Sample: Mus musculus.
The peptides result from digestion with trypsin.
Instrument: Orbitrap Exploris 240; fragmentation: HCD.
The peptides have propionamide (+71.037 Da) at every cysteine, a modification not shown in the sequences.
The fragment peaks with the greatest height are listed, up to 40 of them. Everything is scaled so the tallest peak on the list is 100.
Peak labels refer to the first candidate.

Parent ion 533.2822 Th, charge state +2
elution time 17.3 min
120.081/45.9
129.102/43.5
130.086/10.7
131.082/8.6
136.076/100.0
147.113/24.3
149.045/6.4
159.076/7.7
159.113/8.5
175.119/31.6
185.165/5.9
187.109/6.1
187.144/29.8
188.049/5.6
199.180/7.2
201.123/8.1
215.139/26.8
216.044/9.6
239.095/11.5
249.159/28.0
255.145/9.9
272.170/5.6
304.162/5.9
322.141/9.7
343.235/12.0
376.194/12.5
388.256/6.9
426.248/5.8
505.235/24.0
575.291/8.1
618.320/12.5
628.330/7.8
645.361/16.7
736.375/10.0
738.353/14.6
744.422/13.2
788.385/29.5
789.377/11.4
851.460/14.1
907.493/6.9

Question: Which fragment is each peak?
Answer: 147.113: y1; 388.256: y3; 645.361: y5; 744.422: y6; 907.493: y7; 159.076: b2; 322.141: b3; 129.102: y1-H2O; 130.086: y1-NH3; 628.330: y5-NH3; 131.082: a2; 136.076: immonium Y

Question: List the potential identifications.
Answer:
#1 TGYVQELQK: 99%

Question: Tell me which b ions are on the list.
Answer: b2 and b3.

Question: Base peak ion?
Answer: The signal at m/z 136.076 corresponds to immonium Y, namely the immonium ion of tyrosine.

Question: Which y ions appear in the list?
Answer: y1, y3, y5, y6 and y7.

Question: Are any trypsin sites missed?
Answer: The peptide contains none.